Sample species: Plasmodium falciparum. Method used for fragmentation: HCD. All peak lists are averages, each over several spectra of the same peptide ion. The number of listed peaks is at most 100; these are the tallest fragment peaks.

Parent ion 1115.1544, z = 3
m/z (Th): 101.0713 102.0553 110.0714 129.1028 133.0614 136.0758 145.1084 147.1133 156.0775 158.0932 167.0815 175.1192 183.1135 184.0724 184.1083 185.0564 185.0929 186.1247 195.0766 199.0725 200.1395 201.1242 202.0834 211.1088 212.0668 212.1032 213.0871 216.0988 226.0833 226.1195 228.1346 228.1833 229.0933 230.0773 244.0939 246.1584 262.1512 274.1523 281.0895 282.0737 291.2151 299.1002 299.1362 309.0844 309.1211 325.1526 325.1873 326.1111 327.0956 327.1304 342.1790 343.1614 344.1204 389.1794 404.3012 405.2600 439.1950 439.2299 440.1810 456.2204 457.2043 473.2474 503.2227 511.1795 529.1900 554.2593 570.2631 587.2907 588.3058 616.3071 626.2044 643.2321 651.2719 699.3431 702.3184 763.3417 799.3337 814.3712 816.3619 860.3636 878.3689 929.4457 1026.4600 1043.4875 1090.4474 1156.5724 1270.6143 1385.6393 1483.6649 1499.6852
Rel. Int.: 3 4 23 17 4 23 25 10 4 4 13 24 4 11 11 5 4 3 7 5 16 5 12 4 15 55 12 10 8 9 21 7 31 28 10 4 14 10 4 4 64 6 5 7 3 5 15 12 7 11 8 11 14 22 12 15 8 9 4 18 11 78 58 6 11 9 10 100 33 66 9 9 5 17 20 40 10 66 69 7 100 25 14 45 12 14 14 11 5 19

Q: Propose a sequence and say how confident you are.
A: (+144.10)-EDNIM(+15.99)DPDNSDNPNINDNLNINDNPNSR, 99%

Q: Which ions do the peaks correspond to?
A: 587.2907: y5 | 878.3689: b6 | 473.2474: y4 | 816.3619: y7 | 616.3071: b4 | 814.3712: b6-CH4SO | 503.2227: b3 | 212.1032: internal NP | 1043.4875: y9 | 763.3417: b5 | 588.3058: a4 | 230.0773: internal DN | 929.4457: y8 | 145.1084: whole tag | 175.1192: y1 | 389.1794: b2 | 228.1346: internal NI | 702.3184: y6 | 1499.6852: y13 | 456.2204: y4-NH3 | 699.3431: b5-CH4SO | 200.1395: internal NI-CO | 325.1873: internal PNI | 1270.6143: y11 | 1026.4600: y9-NH3 | 262.1512: y2 | 344.1204: internal NDN | 1156.5724: y10 | 202.0834: internal NS | 1090.4474: b8 | 213.0871: internal DP | 529.1900: internal PDNSD | 184.0724: internal NS-H2O | 343.1614: internal DNI | 457.2043: internal NIND | 1385.6393: y12 | 327.1304: internal PDN | 184.1083: internal NP-CO | 570.2631: y5-NH3 | 799.3337: y7-NH3 | 274.1523: b1 | 554.2593: internal PNIND | 439.2299: internal NPNI | 643.2321: internal PDNSDN | 342.1790: internal NIN | 860.3636: b6-H2O | 299.1362: internal PNS | 185.0929: internal DP-CO | 102.0553: Imm-E | 246.1584: a1 | 158.0932: y1-NH3